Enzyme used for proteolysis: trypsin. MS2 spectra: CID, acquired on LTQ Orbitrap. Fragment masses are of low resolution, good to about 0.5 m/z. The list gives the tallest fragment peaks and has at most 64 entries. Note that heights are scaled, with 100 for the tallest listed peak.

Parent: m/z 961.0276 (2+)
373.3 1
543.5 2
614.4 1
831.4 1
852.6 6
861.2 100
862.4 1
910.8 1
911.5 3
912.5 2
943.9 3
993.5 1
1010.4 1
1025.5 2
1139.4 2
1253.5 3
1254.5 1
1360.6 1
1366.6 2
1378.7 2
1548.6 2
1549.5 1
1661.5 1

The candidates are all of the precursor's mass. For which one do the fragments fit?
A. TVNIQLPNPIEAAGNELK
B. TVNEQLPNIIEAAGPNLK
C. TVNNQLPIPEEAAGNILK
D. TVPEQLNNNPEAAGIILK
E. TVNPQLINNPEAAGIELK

(D)
The matched b and y ions number 4 for A, 6 for B, 5 for C, 14 for D and 3 for E.

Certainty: confident
Interpreted peaks: 861.2: y16(2+), 911.5: y9, 1253.5: y12, 1025.5: y10, 912.5: y9+i, 1254.5: y12+i, 1010.4: b9, 1360.6: b13-H2O, 614.4: y6